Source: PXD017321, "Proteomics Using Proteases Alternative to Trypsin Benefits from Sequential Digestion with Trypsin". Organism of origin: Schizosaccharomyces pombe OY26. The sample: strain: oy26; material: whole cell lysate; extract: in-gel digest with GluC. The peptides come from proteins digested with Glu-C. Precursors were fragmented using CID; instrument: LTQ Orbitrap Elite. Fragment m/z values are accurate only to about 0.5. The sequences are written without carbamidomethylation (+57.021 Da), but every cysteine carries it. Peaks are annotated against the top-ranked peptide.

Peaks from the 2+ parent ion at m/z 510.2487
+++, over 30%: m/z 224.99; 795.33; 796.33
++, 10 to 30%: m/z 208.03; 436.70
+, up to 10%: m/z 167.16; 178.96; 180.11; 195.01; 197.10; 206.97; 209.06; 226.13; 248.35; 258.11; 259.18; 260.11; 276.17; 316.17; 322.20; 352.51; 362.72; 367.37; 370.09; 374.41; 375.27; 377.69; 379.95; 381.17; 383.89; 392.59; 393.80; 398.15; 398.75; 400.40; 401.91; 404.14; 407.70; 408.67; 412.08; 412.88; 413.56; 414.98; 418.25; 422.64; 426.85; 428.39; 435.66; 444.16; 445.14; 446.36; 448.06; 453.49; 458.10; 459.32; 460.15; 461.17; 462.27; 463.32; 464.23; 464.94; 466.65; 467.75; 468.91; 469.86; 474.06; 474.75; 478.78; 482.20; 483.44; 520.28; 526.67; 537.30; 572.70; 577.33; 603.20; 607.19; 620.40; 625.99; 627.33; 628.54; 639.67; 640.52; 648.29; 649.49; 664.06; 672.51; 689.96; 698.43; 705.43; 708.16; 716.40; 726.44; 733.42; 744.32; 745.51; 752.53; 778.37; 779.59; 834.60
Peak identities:
- y2 +QE, 276.17
- y5 +ITH, 627.33
- y6 +A, 698.43
- y7 +P, 795.33
- b2 +SH, 224.99
- b6, 607.19
- b7 +H, 744.32
- b8++ +Q, 436.70
- y7-NH3, 778.37
- b2-H2O, 206.97
- b2-NH3, 208.03
- b7-H2O, 726.44
- b7 isotope, 745.51
- y7 isotope, 796.33
Putative peptide: SHPAITHQE [high, 99%]
Mods: none
Theoretical neutral mass: 1018.4832 Da
Backbone bonds with an ion: 6 of 8
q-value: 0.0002
Taxon: Schizosaccharomyces pombe
Order not shown by the fragments: S1-H2, I5-T6